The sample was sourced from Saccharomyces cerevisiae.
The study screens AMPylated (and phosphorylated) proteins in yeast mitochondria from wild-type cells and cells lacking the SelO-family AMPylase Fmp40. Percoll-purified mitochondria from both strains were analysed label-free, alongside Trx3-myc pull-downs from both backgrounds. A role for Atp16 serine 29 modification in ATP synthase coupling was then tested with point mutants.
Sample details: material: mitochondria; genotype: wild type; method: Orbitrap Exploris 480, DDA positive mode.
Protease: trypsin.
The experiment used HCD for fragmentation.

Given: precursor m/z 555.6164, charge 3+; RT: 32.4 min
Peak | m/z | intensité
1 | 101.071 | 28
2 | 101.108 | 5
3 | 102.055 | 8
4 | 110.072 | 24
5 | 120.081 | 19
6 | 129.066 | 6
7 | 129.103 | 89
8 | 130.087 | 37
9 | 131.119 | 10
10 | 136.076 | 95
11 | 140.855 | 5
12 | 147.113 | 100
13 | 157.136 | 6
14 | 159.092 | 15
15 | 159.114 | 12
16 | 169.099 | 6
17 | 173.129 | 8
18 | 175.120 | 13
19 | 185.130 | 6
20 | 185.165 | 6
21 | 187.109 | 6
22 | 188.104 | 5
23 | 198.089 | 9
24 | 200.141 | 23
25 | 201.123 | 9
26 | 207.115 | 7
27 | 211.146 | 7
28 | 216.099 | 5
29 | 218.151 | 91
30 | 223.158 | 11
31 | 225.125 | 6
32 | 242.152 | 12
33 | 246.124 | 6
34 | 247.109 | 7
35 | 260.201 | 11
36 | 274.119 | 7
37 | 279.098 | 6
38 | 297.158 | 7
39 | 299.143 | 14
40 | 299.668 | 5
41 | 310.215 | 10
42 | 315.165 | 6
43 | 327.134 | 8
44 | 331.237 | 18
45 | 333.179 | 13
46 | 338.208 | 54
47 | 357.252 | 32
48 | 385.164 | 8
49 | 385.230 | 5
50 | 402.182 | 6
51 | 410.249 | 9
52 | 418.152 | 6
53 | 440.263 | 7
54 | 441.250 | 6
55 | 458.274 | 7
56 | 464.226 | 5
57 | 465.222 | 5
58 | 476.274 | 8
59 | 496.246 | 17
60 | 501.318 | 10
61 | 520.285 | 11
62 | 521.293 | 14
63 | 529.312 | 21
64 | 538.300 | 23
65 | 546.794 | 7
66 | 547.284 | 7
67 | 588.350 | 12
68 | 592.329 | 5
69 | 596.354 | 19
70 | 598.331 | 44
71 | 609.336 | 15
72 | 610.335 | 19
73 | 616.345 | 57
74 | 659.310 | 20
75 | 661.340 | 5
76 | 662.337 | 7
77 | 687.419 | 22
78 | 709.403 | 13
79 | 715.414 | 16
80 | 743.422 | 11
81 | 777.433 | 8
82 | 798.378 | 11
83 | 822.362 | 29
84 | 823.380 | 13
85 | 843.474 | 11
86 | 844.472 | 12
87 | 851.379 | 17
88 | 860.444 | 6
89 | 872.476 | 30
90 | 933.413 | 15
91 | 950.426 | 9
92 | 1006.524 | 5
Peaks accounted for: {"147.113": "y1 +K", "218.151": "y2 +A", "333.179": "y3 +D", "496.246": "y4 +Y", "659.310": "y5 +Y", "822.362": "y6 +Y", "950.426": "y7 +Q", "458.274": "b4", "529.312": "b5 +A", "616.345": "b6 +S", "715.414": "b7 +V", "843.474": "b8 +Q", "129.103": "y1-H2O", "130.087": "y1-NH3", "200.141": "y2-H2O", "201.123": "y2-NH3", "315.165": "y3-H2O", "933.413": "y7-NH3", "440.263": "b4-H2O", "441.250": "b4-NH3", "598.331": "b6-H2O", "299.668": "b6-H2O++", "501.318": "a5", "588.350": "a6", "687.419": "a7", "159.114": "int. SV-CO", "169.099": "int. SV-H2O", "187.109": "int. SV", "279.098": "int. YD", "299.143": "int. YY-CO", "327.134": "int. YY", "101.071": "imm Q", "101.108": "imm K", "136.076": "imm Y", "844.472": "b8 isotope"}
Best match: RLSTASVQYYYDAK 0.99
Modified residues: none; Theoretical neutral mass: 1663.8206 Da; Precursor error: +4.1 ppm; Protein's organism: Saccharomyces cerevisiae; Precursor neutral mass: 1663.827 Da